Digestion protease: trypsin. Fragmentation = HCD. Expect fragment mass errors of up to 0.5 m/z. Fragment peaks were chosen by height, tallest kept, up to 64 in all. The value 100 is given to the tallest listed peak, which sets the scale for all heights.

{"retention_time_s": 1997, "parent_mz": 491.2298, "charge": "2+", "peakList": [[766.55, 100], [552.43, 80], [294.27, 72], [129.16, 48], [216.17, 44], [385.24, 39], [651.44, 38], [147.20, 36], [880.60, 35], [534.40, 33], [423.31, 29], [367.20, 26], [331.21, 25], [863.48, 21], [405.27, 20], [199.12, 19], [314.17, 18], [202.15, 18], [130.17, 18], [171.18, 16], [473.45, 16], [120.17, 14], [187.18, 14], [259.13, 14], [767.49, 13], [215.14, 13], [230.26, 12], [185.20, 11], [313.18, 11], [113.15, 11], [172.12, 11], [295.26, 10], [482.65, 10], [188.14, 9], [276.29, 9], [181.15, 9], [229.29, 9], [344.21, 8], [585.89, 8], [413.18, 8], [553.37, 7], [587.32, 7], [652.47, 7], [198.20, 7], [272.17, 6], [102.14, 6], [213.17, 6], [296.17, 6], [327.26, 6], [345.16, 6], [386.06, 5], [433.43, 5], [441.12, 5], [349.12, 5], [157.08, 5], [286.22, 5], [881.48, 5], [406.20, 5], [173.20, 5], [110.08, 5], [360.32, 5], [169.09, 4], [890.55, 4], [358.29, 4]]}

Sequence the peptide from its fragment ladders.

The precursor's neutral mass is 980.445 Da, given m/z 491.2298 and charge 2+.

From the C-terminus, the y series, with water plus one proton (19.018) as its origin:
y1 147.20: +128.18 = K/Q
y2 294.27: +147.07 = F
y3 423.31: +129.04 = E
y4 552.43: +129.12 = E
y5 651.44: +99.01 = V
y6 766.55: +115.11 = D
y7 880.60: +114.05 = N
Taking the last y ion from MH+ leaves 100.85 = T

With a proton (1.007) as the starting point, the b ladder from the N-terminus reads:
b2 216.17: +215.16 = a mass that would fit K/Q + S, or N + T
b3 331.21: +115.04 = D

Spectrum assigned to TNDVEEFK (calc. 980.445 Da). Telling K from Q takes more than these masses.

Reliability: 0.99
Assignments: immonium F = 120.17; y1-H2O = 129.16; y1 = 147.20; b2-H2O = 198.20; b2-NH3 = 199.12; b2 = 216.17; y2-H2O = 276.29; y2 = 294.27; b3-H2O = 313.18; b3-NH3 = 314.17; b3 = 331.21; y3-H2O = 405.27; b4-NH3 = 413.18; y3 = 423.31; y4 = 552.43; y4 M+1 = 553.37; y5 = 651.44; y5 M+1 = 652.47; y6 = 766.55; y6 M+1 = 767.49; y7-NH3 = 863.48; y7 = 880.60; y7 M+1 = 881.48